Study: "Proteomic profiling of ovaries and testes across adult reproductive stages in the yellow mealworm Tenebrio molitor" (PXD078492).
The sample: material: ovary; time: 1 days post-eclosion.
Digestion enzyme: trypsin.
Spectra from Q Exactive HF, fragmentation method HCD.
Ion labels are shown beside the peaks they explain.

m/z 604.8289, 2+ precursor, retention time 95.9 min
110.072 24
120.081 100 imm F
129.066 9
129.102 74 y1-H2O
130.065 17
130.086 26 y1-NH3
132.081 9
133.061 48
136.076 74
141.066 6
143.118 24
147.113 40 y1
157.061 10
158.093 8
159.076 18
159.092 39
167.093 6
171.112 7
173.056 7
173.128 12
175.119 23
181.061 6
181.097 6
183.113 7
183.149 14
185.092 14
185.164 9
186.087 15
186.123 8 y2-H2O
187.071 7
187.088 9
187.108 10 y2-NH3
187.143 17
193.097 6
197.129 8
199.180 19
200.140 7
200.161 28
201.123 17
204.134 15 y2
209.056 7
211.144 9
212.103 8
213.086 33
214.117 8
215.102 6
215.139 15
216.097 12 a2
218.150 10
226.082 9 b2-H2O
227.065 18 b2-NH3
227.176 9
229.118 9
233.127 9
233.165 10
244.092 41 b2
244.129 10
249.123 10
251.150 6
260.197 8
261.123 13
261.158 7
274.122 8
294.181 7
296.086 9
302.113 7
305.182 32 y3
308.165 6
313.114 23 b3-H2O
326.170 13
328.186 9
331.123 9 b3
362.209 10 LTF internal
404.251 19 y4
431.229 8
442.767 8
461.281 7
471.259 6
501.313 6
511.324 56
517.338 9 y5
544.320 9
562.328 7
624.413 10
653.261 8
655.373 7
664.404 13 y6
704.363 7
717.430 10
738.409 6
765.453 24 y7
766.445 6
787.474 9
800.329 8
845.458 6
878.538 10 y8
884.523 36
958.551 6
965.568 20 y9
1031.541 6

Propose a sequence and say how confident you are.
- DQSLTFLVTGK (99%)

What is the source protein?
K Homology domain-containing protein (GEV33_008791, A0A8J6L9U6), residues 99 to 109.

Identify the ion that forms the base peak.
m/z 120.081 = imm F; the immonium ion of phenylalanine.

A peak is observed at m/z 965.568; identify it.
At m/z 965.568: y9, corresponding to the last 9 residues (SLTFLVTGK), charge 1+.

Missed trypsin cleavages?
There are none.